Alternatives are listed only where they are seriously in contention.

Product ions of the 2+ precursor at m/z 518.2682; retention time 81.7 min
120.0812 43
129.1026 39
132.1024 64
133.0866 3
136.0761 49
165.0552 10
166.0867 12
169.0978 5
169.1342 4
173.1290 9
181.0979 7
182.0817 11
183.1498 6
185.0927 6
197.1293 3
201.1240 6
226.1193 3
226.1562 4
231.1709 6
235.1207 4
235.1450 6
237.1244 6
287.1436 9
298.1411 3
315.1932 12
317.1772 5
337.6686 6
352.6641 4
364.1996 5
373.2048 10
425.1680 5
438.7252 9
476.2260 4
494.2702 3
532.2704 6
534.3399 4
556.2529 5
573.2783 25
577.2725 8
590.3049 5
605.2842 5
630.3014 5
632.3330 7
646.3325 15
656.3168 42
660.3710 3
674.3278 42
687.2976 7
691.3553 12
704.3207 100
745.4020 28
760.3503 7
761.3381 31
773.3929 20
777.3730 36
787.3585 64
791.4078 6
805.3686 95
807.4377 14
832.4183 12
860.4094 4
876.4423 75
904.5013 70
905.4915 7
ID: MPFRGDTVI, confident
Elemental formula: C46H74N12O13S | Intensity explained: 46% | Bonds covered: 6 of 8 | Source protein: Tubulin-specific chaperone D (TBCD, Q9BTW9) | Position in protein: 692-700 | Neutral mass: 1034.522 Da | Stretches of unproven order: M1-P2, G5-D6
Matched peaks: y1 132.1024, y2 231.1709, y6 660.3710, y7 807.4377, b4 532.2704, b6 704.3207, b6 2+ 352.6641, b7 805.3686, b6-NH3 687.2976, b7-H2O 787.3585, a7 777.3730, int TV-CO 173.1290, int TV 201.1240, int FRGD 476.2260, int PFRGD 573.2783, int PFRGDT 674.3278, Imm-F 120.0812

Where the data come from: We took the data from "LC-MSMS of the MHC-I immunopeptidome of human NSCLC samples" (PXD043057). Source organism: Homo sapiens. The peptides were analyzed without enzymatic digestion. Acquisition was done on orbitrap.